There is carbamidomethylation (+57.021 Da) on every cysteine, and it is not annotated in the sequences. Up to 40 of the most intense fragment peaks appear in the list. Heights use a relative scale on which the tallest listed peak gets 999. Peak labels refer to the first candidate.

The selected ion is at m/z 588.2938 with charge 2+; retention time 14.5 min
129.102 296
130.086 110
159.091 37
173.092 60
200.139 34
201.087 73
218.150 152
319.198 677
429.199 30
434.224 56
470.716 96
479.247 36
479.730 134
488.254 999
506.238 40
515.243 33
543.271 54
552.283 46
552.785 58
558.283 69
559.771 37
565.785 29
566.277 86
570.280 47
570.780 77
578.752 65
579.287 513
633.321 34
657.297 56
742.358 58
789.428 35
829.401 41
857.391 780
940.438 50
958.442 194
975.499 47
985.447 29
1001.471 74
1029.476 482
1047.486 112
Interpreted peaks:
y8(2+) 488.254
b7 857.391
y3 319.198
parent-H2O(2+) 579.287
b9 1029.476
y1-H2O 129.102
b8 958.442
y2 218.150
b8(2+) 479.730
y1-NH3 130.086
b8-H2O(2+) 470.716
b2 201.087
a2 173.092
y9(2+) 552.785
b6 742.358
y4 434.224
b4 543.271
b8-H2O 940.438
y8 975.499
a7 829.401
b9-H2O(2+) 506.238
W immonium 159.091
y8-H2O(2+) 479.247
y7 789.428
y6 633.321
y2-H2O 200.139
b9(2+) 515.243
b7(2+) 429.199
Suggested sequence: AEWRQADTAK 0.99
Formula: C50H78N16O17; Bond coverage: 8 of 9; Neutral mass: 1174.573 Da

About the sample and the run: Conditions of this sample: run type: standard. Method used for fragmentation: HCD. No biological sample was used; the peptides were synthesised.